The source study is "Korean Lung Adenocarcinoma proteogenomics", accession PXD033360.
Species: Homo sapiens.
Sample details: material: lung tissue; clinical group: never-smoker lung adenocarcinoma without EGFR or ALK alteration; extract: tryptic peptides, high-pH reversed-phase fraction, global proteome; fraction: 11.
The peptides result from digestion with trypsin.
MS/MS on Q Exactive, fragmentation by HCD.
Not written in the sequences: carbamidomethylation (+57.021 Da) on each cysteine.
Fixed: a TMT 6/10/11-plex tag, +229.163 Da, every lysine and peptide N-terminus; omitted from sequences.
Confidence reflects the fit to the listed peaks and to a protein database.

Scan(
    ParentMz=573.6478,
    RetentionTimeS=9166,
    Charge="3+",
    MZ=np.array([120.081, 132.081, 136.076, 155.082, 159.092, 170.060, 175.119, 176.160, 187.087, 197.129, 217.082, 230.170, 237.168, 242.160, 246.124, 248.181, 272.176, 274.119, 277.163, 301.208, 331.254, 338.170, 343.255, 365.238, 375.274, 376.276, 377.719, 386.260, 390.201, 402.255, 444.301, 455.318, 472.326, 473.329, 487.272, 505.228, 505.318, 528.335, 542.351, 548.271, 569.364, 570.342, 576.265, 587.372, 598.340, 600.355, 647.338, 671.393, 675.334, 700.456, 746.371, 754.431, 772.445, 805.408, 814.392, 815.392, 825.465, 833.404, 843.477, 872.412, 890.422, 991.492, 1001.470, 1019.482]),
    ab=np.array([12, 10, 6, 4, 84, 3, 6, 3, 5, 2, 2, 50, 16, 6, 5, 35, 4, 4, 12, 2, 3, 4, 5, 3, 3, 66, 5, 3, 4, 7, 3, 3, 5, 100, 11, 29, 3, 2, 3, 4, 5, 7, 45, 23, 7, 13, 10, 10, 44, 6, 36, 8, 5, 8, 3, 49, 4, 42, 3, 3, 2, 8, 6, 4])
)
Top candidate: CDAVASWINPK (prob. 99%)
Chemical formula: C71[13C]8H125N17[15N]2O21S; Calculated mass: 1717.9227 Da; Mass error: -0.7 ppm; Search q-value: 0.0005; Source protein: Transportin-1 (TNPO1, Q92973)
Marked peaks: 376.28 = y1, 473.33 = y2, 237.17 = y2^2, 587.37 = y3, 700.46 = y4, 390.20 = b1, 505.23 = b2, 576.27 = b3, 675.33 = b4, 746.37 = b5, 833.40 = b6, 1019.48 = b7, 455.32 = y2-H2O, 569.36 = y3-H2O, 570.34 = y3-NH3, 815.39 = b6-H2O, 1001.47 = b7-H2O, 548.27 = a3, 647.34 = a4, 805.41 = a6, 991.49 = a7, 246.12 = internal-SW-CO, 274.12 = internal-SW, 159.09 = Imm-W, 230.17 = tag ion